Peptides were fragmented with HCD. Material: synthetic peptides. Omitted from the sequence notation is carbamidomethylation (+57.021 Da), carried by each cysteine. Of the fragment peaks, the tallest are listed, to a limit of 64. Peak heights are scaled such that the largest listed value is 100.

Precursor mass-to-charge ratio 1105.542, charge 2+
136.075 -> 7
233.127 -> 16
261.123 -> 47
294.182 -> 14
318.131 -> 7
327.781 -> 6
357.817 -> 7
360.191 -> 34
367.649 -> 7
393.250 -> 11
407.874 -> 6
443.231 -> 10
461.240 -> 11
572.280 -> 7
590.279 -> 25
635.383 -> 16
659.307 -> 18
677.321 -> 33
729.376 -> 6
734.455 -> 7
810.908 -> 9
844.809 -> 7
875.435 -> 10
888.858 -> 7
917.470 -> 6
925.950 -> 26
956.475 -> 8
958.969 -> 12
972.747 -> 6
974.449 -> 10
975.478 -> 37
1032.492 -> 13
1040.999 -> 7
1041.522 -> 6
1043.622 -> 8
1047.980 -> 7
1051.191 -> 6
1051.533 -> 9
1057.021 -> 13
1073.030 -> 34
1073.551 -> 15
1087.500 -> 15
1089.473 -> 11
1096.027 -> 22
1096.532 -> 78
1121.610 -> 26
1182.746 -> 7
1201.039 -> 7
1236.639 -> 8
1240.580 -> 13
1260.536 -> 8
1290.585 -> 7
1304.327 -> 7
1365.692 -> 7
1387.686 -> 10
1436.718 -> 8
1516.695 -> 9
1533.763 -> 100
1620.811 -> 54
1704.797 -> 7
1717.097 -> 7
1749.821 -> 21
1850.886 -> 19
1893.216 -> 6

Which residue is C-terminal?
It is lysine (K).

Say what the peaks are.
* 294.182 = y2 +FK
* 393.250 = y3 +V
* 635.383 = y5 +NK
* 734.455 = y6 +V
* 1121.610 = y9 +SNW
* 1236.639 = y10 +D
* 1365.692 = y11 +E
* 1436.718 = y12 +A
* 1533.763 = y13 +P
* 1620.811 = y14 +S
* 810.908 = y14(2+)
* 1749.821 = y15 +E
* 875.435 = y15(2+)
* 1850.886 = y16 +T
* 925.950 = y16(2+)
* 975.478 = y17(2+) +V
* 1057.021 = y18(2+) +Y
* 261.123 = b2 +PY
* 360.191 = b3 +V
* 461.240 = b4 +T
* 590.279 = b5 +E
* 677.321 = b6 +S
* 974.449 = b9 +PAE
* 1089.473 = b10 +D
* 958.969 = b17(2+)
* 1032.492 = b18(2+) +F
* 443.231 = b4-H2O
* 572.280 = b5-H2O
* 659.307 = b6-H2O
* 233.127 = a2
* 1096.532 = parent-H2O(2+)
* 318.131 = int(TES)
* 136.075 = imm Y

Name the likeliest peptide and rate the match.
PYVTESPAEDSNWVNKVFK
Posterior probability: 0.99